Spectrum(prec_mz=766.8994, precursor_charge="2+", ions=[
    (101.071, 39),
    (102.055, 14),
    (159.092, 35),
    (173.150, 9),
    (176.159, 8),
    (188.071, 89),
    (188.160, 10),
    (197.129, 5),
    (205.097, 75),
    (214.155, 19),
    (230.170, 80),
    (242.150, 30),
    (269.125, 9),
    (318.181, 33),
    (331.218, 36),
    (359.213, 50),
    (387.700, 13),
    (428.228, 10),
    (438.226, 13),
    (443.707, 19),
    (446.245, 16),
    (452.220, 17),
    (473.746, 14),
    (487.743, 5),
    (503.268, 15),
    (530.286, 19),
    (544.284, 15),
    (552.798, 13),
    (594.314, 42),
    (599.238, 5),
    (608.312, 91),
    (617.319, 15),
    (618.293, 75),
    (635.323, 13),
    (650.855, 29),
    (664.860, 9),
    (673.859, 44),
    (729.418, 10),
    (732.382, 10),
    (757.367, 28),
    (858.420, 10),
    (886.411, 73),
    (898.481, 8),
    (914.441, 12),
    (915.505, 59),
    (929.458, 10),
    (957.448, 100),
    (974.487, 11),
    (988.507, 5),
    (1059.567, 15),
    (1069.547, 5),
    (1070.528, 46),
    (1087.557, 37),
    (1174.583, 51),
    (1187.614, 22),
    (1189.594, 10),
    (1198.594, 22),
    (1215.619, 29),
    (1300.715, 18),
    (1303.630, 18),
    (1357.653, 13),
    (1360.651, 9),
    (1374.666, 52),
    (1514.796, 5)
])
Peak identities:
205.097	y(1)
318.181	y(2)
915.505	y(7)
1174.583	y(10)
359.213	b(1)
446.245	b(2)
503.268	b(3)
618.293	b(4)
387.700	b(5)^2
452.220	b(6)^2
487.743	b(7)^2
1087.557	b(8)
544.284	b(8)^2
1215.619	b(9)
608.312	b(9)^2
664.860	b(10)^2
428.228	y(3)-18
898.481	y(7)-17
757.367	b(5)-17
886.411	b(6)-17
443.707	b(6)-17^2
957.448	b(7)-17
1069.547	b(8)-18
1070.528	b(8)-17
1198.594	b(9)-17
331.218	a(1)
1059.567	a(8)
1187.614	a(9)
214.155	int. LQ-28
242.150	int. LQ
101.071	Imm-Q
102.055	Imm-E
159.092	Imm-W
230.170	whole tag
Best candidate: (+229.16)-ESGDREALQLW
Estimated probability: 0.99
Modified residues: a TMT 6/10/11-plex tag on the N-terminus
Mass error: +0.6 ppm
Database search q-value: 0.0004
Protein's organism: Homo sapiens
Neutral mass: 1531.784 Da
Termini: one end was not made by the enzyme
Residues whose order the peaks leave open: none

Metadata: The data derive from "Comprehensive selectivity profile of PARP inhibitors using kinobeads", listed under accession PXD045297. In terms of species, the sample is from Homo sapiens. The sample: material: lysate mix of HEK293, K-562, HepG2 cells and placenta; method: kinobeads pull-down, TMT labelled. Proteins were subjected to digestion with trypsin.